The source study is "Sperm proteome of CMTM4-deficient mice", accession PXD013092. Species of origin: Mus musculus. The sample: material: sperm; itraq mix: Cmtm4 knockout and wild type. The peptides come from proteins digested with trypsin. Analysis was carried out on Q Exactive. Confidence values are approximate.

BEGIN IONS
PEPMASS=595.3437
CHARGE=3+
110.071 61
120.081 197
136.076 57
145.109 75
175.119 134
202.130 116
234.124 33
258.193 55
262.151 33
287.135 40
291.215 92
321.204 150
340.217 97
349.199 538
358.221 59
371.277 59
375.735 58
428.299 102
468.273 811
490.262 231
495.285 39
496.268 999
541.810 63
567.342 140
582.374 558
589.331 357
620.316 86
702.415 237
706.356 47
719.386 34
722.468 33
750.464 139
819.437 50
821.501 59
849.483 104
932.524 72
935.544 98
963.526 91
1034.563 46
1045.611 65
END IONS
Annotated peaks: y1 = 175.12; y4 = 490.26; y5 = 589.33; y6 = 702.42; y7 = 849.48; y8 = 963.53; y9 = 1034.56; b1 = 258.19; b2 = 371.28; b3 = 428.30; b5 = 582.37; b7 = 750.46; b8 = 821.50; b9 = 935.54; y2-NH3 = 287.14; a7 = 722.47; imm F = 120.08; whole tag = 145.11
Peptide: (+144.10)-LLGPGPAANFLVSVER
P(correct): 99%
Modified residues: an iTRAQ 4-plex tag on the N-terminus
Calculated mass: 1783.0114 Da
Mass error: -1.2 ppm
Bond coverage: 11 of 15
Protein match: Alpha-N-acetylglucosaminidase (Naglu, O88325)
Protein positions: 37-52
Precursor neutral mass: 1783.009 Da